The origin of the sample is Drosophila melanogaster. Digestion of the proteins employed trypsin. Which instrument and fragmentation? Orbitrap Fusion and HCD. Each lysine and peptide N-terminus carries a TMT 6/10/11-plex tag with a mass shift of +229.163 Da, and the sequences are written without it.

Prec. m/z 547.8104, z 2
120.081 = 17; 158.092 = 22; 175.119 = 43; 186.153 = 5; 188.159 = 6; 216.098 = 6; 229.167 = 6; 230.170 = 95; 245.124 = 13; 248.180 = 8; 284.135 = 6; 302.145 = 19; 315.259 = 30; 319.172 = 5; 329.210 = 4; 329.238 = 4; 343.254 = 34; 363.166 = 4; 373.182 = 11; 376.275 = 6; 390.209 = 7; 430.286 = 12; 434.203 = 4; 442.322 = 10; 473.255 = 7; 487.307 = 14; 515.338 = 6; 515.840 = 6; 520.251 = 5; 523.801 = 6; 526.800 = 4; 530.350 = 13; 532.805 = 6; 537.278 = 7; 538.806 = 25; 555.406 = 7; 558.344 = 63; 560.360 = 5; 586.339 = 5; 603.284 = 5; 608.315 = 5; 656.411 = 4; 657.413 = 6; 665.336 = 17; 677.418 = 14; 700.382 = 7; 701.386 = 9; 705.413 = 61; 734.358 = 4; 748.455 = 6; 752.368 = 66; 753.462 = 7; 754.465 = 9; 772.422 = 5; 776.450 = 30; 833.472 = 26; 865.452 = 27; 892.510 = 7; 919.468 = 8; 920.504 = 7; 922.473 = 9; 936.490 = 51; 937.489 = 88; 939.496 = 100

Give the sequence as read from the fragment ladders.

The uncharged mass of the precursor at m/z 547.8104 (2+) is 1093.606 Da.

y ions in order from the C-terminus, measured from water plus a proton (19.018):
y1 175.119: +156.101 = R
y3 319.172: +144.053 = perhaps G + S (order unknown)
y4 390.209: +71.037 = A
y5 537.278: +147.069 = F
y6 608.315: +71.037 = A
y7 665.336: +57.021 = G
y8 752.368: +87.032 = S
Going from the last y ion to the whole peptide (MH+): 342.25 = L/I with the terminal +229.16

b-ion series, N-terminus onward, starting at 1.007 (a proton):
b1 343.254: +342.247 = L/I with the terminal +229.16
b2 430.286: +87.032 = S
b3 487.307: +57.021 = G
b4 558.344: +71.037 = A
b5 705.413: +147.069 = F
b6 776.450: +71.037 = A
b7 833.472: +57.022 = G
b8 920.504: +87.032 = S
Beyond the last b ion, up to the whole peptide (MH+, less water): 156.10 = R

Sequence matched: LSGAFAGSR (theoretical mass 1093.608 Da). These steps cannot tell L from I.

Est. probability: 99%
Annotation: 120.081 (imm F), 158.092 (y1-17), 175.119 (y1), 216.098 (internal SGA), 230.170 (whole tag), 245.124 (y2-17), 302.145 (y3-17), 315.259 (a1), 319.172 (y3), 343.254 (b1), 363.166 (internal SGAF), 373.182 (y4-17), 390.209 (y4), 430.286 (b2), 487.307 (b3), 520.251 (y5-17), 530.350 (a4), 537.278 (y5), 538.806 (prec-18^2), 558.344 (b4), 608.315 (y6), 665.336 (y7), 677.418 (a5), 705.413 (b5), 734.358 (y8-18), 748.455 (a6), 752.368 (y8), 776.450 (b6), 833.472 (b7), 892.510 (a8), 920.504 (b8)